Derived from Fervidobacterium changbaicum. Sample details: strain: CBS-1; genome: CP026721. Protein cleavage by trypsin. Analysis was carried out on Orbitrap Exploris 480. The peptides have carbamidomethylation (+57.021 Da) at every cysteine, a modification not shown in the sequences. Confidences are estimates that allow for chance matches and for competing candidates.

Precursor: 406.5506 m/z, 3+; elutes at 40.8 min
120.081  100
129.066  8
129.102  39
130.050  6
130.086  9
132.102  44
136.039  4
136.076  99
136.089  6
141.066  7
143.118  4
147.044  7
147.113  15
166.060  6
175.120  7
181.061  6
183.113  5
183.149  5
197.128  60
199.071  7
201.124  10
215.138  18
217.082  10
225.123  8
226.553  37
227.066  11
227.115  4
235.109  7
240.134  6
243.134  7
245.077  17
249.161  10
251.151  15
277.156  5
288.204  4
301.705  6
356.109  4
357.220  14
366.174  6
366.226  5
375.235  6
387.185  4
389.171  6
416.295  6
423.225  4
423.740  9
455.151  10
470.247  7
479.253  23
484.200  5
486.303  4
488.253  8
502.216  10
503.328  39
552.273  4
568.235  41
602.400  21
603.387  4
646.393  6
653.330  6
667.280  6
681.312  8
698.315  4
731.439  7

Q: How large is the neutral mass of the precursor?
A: 1216.630 Da, found by subtracting 1.00728 from the m/z and multiplying the difference by 3.

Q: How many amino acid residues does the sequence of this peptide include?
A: The peptide is 10 residues long.

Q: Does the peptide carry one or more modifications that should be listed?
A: The answer is no.

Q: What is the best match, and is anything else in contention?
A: ELEDEVSRLK
Chance of being right: 99%

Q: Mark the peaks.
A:
129.102 y1-H2O+
130.086 y1-NH3+
147.113 y1+
215.138 a2+
225.123 b2-H2O+
243.134 b2+
301.705 y5++
357.220 y6-H2O++
366.226 y6++
416.295 y3+
423.740 y7++
479.253 y8-H2O++
486.303 y4-NH3+
488.253 y8++
503.328 y4+
602.400 y5+
731.439 y6+

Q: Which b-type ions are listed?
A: b2.

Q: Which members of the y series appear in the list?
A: y1, y3, y4, y5, y6, y7 and y8.